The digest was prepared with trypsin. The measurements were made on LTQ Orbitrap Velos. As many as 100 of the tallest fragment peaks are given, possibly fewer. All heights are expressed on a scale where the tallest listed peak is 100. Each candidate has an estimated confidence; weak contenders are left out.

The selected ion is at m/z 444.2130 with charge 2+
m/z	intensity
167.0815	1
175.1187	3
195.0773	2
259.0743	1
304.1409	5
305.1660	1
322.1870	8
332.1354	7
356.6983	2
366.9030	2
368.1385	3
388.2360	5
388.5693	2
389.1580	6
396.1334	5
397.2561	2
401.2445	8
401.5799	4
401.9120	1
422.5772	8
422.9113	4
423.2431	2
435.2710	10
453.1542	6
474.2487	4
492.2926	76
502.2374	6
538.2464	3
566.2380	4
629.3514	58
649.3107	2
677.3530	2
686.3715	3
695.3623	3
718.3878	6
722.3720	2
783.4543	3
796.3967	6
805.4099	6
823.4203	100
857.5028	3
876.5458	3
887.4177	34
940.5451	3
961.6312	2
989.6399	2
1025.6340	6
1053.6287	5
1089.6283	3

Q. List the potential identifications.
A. [Gln->pyro-Glu]-QM[Oxidation]HGLFR [almost certain, 99%]

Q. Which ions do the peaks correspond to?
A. 492.2926 = y_4 | 629.3514 = y_5 | 887.4177 = p | 435.2710 = y_3 | 322.1870 = y_2 | 332.1354 = b_3-CH4SO | 389.1580 = b_4-CH4SO | 453.1542 = b_4 | 502.2374 = b_5-CH4SO | 396.1334 = b_3 | 566.2380 = b_5 | 538.2464 = a_5 | 175.1187 = y_1 | 368.1385 = a_3 | 649.3107 = b_6-CH4SO | 195.0773 = b_2-CH4SO | 259.0743 = b_2

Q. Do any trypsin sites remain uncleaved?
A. Missed sites: 0.

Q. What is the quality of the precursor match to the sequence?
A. The m/z should be 444.2133 in theory, so the error is -0.6 ppm.

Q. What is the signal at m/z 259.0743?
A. The peak at m/z 259.0743 is the ion b_2, which here means the first 2 residues (QM), charge 1+.

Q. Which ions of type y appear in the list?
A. y1, y2, y3, y4 and y5.